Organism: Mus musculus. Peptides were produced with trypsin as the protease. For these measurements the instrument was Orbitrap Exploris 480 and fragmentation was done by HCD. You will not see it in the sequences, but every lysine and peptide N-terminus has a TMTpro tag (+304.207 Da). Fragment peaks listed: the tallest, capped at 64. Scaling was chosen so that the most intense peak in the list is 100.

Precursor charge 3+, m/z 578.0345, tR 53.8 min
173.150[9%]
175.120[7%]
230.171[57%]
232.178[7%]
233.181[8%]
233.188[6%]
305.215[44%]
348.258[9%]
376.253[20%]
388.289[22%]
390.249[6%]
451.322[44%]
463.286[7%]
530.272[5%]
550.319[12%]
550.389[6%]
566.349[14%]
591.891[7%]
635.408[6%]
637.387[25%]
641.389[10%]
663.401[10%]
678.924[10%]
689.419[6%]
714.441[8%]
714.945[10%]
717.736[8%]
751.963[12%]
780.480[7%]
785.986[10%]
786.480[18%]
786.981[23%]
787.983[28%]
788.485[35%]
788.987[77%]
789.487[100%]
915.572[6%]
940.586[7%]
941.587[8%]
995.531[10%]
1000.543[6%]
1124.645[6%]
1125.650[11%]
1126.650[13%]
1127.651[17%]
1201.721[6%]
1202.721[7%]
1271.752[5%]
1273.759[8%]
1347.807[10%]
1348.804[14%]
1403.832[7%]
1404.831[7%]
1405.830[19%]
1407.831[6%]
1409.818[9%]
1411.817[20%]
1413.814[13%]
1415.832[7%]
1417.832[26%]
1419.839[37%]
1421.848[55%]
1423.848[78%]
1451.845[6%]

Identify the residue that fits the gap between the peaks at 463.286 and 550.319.
Peak-to-peak difference 87.033; matches serine (S), residue mass 87.032.

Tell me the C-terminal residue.
Lysine, K.

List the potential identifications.
ASSLKADK
Chance of being right: 99%

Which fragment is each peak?
y_1 451.32 | y_2 566.35 | y_3 637.39 | y_5^2 591.89 | y_6^2 635.41 | y_7^2 678.92 | b_1 376.25 | b_2 463.29 | b_3 550.32 | b_4 663.40 | b_7^2 641.39 | a_1 348.26 | whole tag 305.22

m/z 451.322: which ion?
m/z: 451.322 | Ion: y_1 | Description: the last residue (K), charge 1+

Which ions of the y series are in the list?
y1, y2, y3, y5, y6 and y7.